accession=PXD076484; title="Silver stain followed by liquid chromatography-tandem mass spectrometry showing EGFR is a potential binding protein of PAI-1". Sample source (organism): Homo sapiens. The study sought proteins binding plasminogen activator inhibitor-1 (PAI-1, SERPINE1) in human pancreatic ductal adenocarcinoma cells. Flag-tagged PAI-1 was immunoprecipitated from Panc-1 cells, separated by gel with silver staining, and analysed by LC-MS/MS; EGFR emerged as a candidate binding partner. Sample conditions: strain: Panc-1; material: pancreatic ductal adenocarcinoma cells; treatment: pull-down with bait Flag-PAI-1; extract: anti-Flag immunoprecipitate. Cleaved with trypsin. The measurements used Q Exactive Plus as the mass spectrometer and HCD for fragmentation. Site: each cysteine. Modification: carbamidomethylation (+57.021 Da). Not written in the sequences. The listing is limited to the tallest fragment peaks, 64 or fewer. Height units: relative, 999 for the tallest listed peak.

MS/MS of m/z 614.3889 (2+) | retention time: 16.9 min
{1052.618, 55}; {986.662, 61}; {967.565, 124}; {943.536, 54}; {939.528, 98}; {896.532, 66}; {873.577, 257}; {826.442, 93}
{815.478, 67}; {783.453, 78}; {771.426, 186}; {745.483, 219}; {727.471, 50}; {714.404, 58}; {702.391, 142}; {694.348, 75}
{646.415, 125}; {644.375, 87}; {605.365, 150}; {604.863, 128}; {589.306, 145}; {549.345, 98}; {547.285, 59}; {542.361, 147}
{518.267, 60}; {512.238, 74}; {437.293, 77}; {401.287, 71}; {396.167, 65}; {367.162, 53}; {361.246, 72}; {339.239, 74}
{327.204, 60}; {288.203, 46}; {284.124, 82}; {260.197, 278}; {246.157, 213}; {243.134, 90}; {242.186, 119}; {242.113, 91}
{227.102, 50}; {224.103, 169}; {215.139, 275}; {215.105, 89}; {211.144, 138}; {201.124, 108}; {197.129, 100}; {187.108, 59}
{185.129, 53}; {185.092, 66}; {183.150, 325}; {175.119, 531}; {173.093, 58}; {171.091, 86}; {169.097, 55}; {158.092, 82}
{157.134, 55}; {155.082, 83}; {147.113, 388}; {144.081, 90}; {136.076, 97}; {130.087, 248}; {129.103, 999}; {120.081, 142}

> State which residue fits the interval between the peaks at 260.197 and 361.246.
The gap amounts to 101.049; the matching residue is threonine (T) at residue mass 101.048.

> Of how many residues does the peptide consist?
12 residues in total.

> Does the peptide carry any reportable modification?
No, none.

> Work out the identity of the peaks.
129.103  y1-H2O
130.087  y1-NH3
147.113  y1
224.103  b3-H2O
242.113  b3
242.186  y2-H2O
260.197  y2
339.239  int. PIK
361.246  y3
437.293  y8++
542.361  y10++
646.415  y6
727.471  y7-H2O
745.483  y7
873.577  y8
986.662  y9

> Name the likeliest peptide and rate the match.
{"GSPIKVTLATLK": 0.99}

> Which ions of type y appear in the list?
y1, y2, y3, y6, y7, y8, y9 and y10.

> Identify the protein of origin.
Nucleophosmin (NPM1, P06748), residues 69 to 80.

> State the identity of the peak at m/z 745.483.
m/z 745.483, ion y7, the last 7 residues (VTLATLK), charge 1+.

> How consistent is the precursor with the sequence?
The calculated value is m/z 614.3872, and the resulting error is +2.8 ppm.